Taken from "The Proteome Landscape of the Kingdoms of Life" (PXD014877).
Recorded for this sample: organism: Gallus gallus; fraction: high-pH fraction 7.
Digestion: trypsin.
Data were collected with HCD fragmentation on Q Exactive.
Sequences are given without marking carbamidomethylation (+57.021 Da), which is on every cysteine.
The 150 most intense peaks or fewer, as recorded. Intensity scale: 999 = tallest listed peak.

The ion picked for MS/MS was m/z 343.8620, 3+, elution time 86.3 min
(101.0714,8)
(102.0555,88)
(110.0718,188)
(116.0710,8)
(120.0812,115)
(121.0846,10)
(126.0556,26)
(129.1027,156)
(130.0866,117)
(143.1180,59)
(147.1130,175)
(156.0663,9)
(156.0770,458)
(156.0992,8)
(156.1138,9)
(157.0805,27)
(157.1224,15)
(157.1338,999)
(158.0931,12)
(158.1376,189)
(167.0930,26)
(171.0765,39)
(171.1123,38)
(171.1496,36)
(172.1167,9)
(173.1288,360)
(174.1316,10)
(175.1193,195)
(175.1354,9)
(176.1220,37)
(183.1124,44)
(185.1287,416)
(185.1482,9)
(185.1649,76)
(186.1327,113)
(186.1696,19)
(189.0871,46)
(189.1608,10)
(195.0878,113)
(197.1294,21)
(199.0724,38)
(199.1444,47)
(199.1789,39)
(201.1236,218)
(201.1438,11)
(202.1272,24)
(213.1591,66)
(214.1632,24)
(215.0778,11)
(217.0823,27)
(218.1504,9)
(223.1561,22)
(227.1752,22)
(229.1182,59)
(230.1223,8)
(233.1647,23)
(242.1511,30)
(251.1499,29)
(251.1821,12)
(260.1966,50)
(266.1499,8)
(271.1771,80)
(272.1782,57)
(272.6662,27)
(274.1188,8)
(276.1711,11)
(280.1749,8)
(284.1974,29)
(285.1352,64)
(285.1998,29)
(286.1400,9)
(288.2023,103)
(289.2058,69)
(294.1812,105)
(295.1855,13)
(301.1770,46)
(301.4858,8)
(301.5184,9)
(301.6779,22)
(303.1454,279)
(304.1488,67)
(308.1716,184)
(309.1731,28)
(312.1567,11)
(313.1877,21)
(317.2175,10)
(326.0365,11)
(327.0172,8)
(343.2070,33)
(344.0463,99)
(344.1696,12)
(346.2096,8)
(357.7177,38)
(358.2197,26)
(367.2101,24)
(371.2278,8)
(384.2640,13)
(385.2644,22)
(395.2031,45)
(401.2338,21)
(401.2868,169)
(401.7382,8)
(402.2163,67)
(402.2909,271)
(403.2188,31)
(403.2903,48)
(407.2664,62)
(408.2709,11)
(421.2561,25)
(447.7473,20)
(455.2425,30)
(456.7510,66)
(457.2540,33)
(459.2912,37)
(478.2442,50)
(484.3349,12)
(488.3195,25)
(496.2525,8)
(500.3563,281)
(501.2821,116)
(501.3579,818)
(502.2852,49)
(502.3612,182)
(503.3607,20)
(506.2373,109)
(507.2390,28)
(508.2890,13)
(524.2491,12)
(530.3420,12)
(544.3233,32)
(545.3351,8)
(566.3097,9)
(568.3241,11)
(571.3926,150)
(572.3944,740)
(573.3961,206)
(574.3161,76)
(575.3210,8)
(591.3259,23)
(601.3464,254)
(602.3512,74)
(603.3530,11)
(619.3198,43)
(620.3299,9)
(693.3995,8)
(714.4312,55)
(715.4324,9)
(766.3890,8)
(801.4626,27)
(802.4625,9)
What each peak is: 147.1130 (y1), 294.1812 (y2), 407.2664 (y3), 544.3233 (y4), 272.6662 (y4^2+), 601.3464 (y5), 301.1770 (y5^2+), 714.4312 (y6), 357.7177 (y6^2+), 801.4626 (y7), 401.2338 (y7^2+), 229.1182 (b2), 129.1027 (y1-H2O), 130.0866 (y1-NH3), 276.1711 (y2-H2O), 456.7510 (y8-H2O^2+), 201.1236 (a2), 102.0555 (imm. E), 110.0718 (imm. H), 120.0812 (imm. F), 121.0846 (imm. F isotope), 202.1272 (a2 isotope), 230.1223 (b2 isotope), 295.1855 (y2 isotope), 301.6779 (y5^2+ isotope), 358.2197 (y6^2+ isotope), 401.7382 (y7^2+ isotope), 408.2709 (y3 isotope), 457.2540 (y8-H2O^2+ isotope), 602.3512 (y5 isotope), 603.3530 (y5 2nd isotope), 715.4324 (y6 isotope), 802.4625 (y7 isotope)
Suggested sequence: VESLGHIFK - 0.99
Molecular formula: C48H76N12O13; Backbone bonds with an ion: 7 of 8; Protein match: Retinoblastoma-associated protein (RB1, Q90600); Protein positions: 409-417; Taxon: Gallus gallus; Precursor neutral mass: 1028.564 Da; Stretches of unproven order: V1-E2